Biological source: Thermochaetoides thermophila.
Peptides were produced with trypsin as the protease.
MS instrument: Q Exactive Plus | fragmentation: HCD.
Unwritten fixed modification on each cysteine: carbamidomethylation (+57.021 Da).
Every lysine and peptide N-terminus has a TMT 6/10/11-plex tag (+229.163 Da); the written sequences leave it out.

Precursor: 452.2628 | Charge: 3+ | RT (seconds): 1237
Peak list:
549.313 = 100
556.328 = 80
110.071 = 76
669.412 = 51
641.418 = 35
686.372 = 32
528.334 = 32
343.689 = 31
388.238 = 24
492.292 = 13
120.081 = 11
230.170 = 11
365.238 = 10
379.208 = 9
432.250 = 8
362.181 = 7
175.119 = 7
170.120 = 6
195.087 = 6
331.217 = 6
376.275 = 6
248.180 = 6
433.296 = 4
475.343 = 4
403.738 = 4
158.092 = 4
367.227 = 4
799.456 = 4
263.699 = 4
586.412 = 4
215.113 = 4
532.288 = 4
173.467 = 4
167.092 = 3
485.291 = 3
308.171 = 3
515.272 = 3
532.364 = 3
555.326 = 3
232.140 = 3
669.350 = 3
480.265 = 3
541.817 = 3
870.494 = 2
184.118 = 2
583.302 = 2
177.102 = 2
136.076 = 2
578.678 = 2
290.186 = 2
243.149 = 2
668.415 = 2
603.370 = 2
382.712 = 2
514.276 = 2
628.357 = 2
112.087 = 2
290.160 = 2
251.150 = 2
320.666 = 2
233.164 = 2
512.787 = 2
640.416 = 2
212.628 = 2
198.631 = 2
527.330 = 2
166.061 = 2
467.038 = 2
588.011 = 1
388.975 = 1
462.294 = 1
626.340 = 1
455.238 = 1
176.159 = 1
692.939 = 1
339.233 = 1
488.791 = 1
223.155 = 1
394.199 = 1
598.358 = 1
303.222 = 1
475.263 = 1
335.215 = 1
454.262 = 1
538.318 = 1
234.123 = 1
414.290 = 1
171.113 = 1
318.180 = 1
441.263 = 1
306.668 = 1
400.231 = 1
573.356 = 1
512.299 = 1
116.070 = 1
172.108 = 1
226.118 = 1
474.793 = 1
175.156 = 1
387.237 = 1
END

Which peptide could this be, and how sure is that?
TGPALHGLFGR
P(correct): 99%
Also possible: none

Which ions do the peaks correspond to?
m/z 549.313: y5
m/z 556.328: b4
m/z 110.071: immonium H
m/z 669.412: b5
m/z 641.418: a5
m/z 686.372: y6
m/z 528.334: a4
m/z 343.689: y6^2
m/z 388.238: b2
m/z 492.292: y4
m/z 120.081: immonium F
m/z 230.170: intact tag
m/z 379.208: y3
m/z 432.250: b7^2
m/z 362.181: y3-17
m/z 175.119: y1
m/z 195.087: internal HG
m/z 331.217: b1
m/z 403.738: b6^2
m/z 158.092: y1-17
m/z 799.456: y7
m/z 215.113: y2-17
m/z 532.288: y5-17
m/z 167.092: internal HG-28
m/z 485.291: b3
m/z 308.171: internal LHG
m/z 232.140: y2
m/z 669.350: y6-17
m/z 870.494: y8
m/z 112.087: immonium R-17
m/z 251.150: internal LH
m/z 512.787: y10^2
m/z 455.238: internal HGLF
m/z 488.791: b8^2
m/z 223.155: internal LH-28
m/z 303.222: a1
m/z 475.263: y4-17
m/z 538.318: b4-18
m/z 171.113: internal GL
m/z 318.180: internal GLF
m/z 400.231: y7^2
m/z 226.118: internal GPA

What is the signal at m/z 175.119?
That's y1 at m/z 175.119, in other words the last residue (R), charge 1+.

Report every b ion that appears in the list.
b1, b2, b3, b4, b5, b6, b7 and b8.

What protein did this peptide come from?
Cytochrome c (CTHT_0002850, G0RZG2, Chaetomium thermophilum), residues 33 to 43.